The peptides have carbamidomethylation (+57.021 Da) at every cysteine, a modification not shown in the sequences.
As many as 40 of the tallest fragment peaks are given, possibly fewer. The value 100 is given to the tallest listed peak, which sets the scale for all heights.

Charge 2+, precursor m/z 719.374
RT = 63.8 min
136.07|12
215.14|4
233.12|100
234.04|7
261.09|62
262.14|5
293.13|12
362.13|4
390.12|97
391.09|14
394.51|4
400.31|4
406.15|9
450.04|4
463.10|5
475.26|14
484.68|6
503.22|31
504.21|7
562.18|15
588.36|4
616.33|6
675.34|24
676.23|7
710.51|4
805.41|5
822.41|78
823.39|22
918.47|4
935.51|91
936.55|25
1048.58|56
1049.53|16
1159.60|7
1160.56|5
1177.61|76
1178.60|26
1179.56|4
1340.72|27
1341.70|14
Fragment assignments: {"406.15": "y4", "562.18": "y5 +R", "675.34": "y6 +L", "822.41": "y7 +F", "935.51": "y8 +I", "1048.58": "y9 +I", "1177.61": "y10 +E", "1340.72": "y11 +Y", "261.09": "b2 +PY", "390.12": "b3 +E", "503.22": "b4 +I", "616.33": "b5 +I", "805.41": "y7-NH3", "918.47": "y8-NH3", "1159.60": "y10-H2O", "233.12": "a2", "362.13": "a3", "475.26": "a4", "588.36": "a5", "710.51": "p-H2O 2+", "136.07": "Y immonium", "391.09": "b3 iso1", "504.21": "b4 iso1", "676.23": "y6 iso1", "823.39": "y7 iso1", "936.55": "y8 iso1", "1049.53": "y9 iso1", "1178.60": "y10 iso1", "1341.70": "y11 iso1"}
Sequence: PYEIIFLRDSQG
Assignment confidence: secure
Modifications: none
Calculated mass: 1436.7300 Da
Intensity explained: 94%
Cleavages seen: 8 of 11
Measured neutral mass: 1436.733 Da

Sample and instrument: The sample was taken from Sus scrofa domesticus. Sample conditions: strain: Duroc; material: seminal plasma extracellular vesicles; method: nano-LC C18, Orbitrap Fusion Lumos, positive mode, data-dependent acquisition. Digestion was done with trypsin. Fragmentation = HCD. The fragment scans are low resolution (about ±0.5 m/z).